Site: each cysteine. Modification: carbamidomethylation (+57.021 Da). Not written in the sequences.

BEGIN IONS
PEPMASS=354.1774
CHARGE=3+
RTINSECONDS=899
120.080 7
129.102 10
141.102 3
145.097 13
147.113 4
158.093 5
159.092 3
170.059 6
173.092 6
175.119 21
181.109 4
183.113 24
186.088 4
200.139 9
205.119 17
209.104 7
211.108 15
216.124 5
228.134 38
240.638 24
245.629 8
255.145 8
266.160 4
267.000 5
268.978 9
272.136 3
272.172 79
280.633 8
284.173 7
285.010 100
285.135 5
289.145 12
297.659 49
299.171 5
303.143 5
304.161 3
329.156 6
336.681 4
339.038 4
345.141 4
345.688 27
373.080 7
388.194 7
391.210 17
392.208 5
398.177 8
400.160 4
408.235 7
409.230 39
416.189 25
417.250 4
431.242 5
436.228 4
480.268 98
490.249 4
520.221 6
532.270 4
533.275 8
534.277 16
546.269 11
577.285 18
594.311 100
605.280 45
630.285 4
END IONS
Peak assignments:
- y1 +K, 147.113
- y2 +H, 284.173
- y3 +F, 431.242
- y3++, 216.124
- y4 +D, 546.269
- b2 +RD, 272.136
- b3 +G, 329.156
- b4 +S, 416.189
- b6 +VD, 630.285
- y1-H2O, 129.102
- y2-H2O, 266.160
- b4-H2O, 398.177
- a4, 388.194
- immonium F, 120.080
Likeliest peptide: RDGSVDFHK
Reliability: 90%
Molecular formula: C45H69N15O15 | Calculated monoisotopic mass: 1059.5098 Da | Precursor mass error: +0.6 ppm | Matched intensity: 10% | Bond coverage: 7 of 8 | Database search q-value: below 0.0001 | Precursor neutral mass: 1059.510 Da

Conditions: Taxonomy: Dicentrarchus labrax. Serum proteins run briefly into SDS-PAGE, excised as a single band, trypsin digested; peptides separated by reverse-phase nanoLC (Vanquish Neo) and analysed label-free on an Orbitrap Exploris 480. Sample conditions: material: blood serum. The sample was digested using trypsin. Analysis was carried out on Orbitrap Exploris 480.